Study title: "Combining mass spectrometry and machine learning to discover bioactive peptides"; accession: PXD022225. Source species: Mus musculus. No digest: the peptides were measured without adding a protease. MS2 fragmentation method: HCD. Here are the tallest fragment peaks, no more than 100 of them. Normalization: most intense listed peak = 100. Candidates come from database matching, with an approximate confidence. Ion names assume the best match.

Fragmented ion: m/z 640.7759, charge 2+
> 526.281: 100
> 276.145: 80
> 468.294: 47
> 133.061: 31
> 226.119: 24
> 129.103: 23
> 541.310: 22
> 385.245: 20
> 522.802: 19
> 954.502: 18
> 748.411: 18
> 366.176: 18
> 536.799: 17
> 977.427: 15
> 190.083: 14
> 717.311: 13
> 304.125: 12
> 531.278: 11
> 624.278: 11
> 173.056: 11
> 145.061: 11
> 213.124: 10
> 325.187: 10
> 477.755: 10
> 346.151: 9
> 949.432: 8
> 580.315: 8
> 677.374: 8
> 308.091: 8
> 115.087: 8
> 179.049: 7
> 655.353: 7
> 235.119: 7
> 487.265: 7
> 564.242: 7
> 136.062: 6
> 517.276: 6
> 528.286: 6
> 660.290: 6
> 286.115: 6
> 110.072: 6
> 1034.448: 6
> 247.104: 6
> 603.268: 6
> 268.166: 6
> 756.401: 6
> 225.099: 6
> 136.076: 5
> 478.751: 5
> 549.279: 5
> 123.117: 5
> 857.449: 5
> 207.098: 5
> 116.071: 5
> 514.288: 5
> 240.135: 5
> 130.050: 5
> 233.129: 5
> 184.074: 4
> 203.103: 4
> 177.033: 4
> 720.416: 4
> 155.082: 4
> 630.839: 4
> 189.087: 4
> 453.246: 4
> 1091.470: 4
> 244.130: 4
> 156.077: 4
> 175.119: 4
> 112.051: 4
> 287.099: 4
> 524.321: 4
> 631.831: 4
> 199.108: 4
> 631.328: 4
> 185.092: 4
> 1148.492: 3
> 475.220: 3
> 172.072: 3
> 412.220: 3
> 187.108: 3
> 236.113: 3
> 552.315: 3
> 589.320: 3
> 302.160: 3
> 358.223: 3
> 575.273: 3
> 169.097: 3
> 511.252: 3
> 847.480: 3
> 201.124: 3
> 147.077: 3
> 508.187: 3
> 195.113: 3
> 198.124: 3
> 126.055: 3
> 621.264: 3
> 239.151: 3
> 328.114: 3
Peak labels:
- 133.061: y1
- 136.076: Y immonium
- 172.072: y2-H2O
- 173.056: y2-NH3
- 184.074: b3-H2O
- 190.083: y2
- 247.104: y3
- 286.115: y4-H2O
- 287.099: y4-NH3
- 304.125: y4
- 564.242: y6
- 575.273: a6
- 603.268: b6
- 621.264: y7
- 660.290: b7
- 717.311: b8
- 949.432: a10
- 977.427: b10
- 1034.448: b11
- 1091.470: b12
- 1148.492: b13
Proposed sequence: GGSRNMGGPYGGGN - very strong, 99%
Modifications: none
Molecular formula: C50H77N19O19S
Precursor error: +0.7 ppm
Matched intensity: 19%
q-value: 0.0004
Protein: Heterogeneous nuclear ribonucleoproteins A2/B1 (Hnrnpa2b1, O88569)
Protein positions: 322-335
Measured neutral mass: 1279.537 Da
Stretches of unproven order: G1-M6, P9-Y10
Probable second peptide in the scan: DDPPTTNPPTAR/2 at m/z 641.31, with y1 175.119, b3 328.114, y5 541.310, y6 655.353, y7 756.401, y8 857.449, y9 954.502